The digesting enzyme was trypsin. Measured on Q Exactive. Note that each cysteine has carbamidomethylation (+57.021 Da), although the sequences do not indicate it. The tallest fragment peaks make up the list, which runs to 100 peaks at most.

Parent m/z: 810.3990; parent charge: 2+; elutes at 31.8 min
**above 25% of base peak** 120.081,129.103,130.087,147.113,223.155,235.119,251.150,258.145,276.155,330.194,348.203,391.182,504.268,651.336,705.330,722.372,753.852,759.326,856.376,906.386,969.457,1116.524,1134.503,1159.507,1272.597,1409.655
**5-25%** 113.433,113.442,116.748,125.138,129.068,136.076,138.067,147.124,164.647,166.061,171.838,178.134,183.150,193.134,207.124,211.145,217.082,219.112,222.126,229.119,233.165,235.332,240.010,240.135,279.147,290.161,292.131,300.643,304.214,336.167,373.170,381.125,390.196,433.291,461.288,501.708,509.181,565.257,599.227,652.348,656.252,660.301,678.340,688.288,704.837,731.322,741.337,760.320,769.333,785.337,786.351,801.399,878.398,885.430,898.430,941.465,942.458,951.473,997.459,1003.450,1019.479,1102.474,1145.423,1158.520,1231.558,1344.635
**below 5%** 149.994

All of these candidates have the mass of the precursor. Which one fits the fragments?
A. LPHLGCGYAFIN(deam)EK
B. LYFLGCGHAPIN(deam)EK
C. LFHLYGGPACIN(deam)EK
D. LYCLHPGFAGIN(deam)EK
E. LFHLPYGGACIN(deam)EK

Chosen: A (LPHLGCGYAFIN(deam)EK). Matches among the b and y ions: 22 for A, 8 for B, 7 for C, 8 for D and 7 for E.

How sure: 0.99
Ions assigned: 120.081 [immonium F]; 129.103 [y1-H2O]; 130.087 [y1-NH3]; 136.076 [immonium Y]; 147.113 [y1]; 183.150 [a2]; 193.134 [b2-H2O]; 207.124 [internal PH-CO]; 211.145 [b2]; 219.112 [internal AF]; 223.155 [internal HL-CO]; 229.119 [internal IN(deam)]; 235.119 [internal PH]; 251.150 [internal HL]; 258.145 [y2-H2O]; 276.155 [y2]; 292.131 [internal GYA]; 330.194 [b3-H2O]; 348.203 [b3]; 373.170 [y3-H2O]; 381.125 [internal CGY]; 391.182 [y3]; 433.291 [a4]; 461.288 [b4]; 504.268 [y4]; 565.257 [internal PHLGC]; 651.336 [y5]; 678.340 [b6]; 705.330 [y12++]; 722.372 [y6]; 753.852 [y13++]; 801.399 [precursor-H2O++]; 885.430 [y7]; 898.430 [b8]; 941.465 [a9]; 942.458 [y8]; 969.457 [b9]; 1102.474 [y9]; 1116.524 [b10]; 1159.507 [y10]; 1272.597 [y11]; 1344.635 [b12]; 1409.655 [y12]